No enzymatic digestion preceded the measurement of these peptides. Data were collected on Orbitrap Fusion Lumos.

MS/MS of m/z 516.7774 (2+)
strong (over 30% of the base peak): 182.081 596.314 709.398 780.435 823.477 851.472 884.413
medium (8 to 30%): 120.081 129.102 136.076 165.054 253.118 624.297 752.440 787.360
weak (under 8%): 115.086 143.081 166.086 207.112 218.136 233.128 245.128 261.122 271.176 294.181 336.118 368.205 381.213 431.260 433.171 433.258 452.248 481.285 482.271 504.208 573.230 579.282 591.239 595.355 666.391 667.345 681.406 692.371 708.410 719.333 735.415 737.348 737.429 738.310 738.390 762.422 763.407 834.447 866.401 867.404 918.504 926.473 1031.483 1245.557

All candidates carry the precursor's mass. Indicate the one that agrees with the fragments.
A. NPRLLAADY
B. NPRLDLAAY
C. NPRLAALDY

B, namely NPRLDLAAY.

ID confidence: almost certain
Fragment assignments: 115.086 is int. AA-CO; 136.076 is imm Y; 143.081 is int. AA; 182.081 is y1; 253.118 is y2; 368.205 is b3; 481.285 is b4; 482.271 is int. PRLD; 579.282 is b5-NH3; 595.355 is int. PRLDL; 596.314 is b5; 666.391 is int. PRLDLA; 681.406 is a6; 692.371 is b6-NH3; 709.398 is b6; 752.440 is a7; 762.422 is b7-H2O; 763.407 is b7-NH3; 780.435 is b7; 823.477 is a8; 834.447 is b8-NH3; 851.472 is b8; 918.504 is y8